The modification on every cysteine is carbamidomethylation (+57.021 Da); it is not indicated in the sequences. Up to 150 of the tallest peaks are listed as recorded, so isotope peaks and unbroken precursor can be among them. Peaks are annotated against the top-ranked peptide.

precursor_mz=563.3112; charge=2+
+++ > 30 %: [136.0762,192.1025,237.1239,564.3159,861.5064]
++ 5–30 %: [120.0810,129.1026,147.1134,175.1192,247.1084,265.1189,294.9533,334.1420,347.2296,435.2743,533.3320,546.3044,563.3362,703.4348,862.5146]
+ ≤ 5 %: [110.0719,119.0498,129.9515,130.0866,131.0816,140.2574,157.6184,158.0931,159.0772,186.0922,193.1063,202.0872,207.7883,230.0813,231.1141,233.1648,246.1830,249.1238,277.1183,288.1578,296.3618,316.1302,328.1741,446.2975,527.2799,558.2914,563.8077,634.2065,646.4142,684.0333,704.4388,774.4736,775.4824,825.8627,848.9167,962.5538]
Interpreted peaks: {"147.1134": "y1", "246.1830": "y2", "347.2296": "y3", "446.2975": "y4", "533.3320": "y5", "646.4142": "y6", "703.4348": "y7", "774.4736": "y8", "861.5064": "y9", "962.5538": "y10", "265.1189": "b2", "129.1026": "y1-H2O", "130.0866": "y1-NH3", "247.1084": "b2-H2O", "334.1420": "b3-H2O", "237.1239": "a2", "131.0816": "int. SA-CO", "159.0772": "int. SA", "288.1578": "int. SVT", "136.0762": "imm. Y", "704.4388": "y7 isotope", "775.4824": "y8 isotope", "862.5146": "y9 isotope"}
Interpretation: YTSAGISVTVK
Posterior probability: 99%
Could also be: none
Modified residues: none; Chemical formula: C50H84N12O17; Precursor mass error: +0.1 ppm; Cleavages seen: 10 of 10; Protein: High affinity immunoglobulin gamma Fc receptor I (FCGR1A, P12314); Position in protein: 176-186; Species: Homo sapiens; Precursor neutral mass: 1124.608 Da

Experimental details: The sample was obtained from Homo sapiens. Digestion: trypsin. Fragmentation technique: HCD.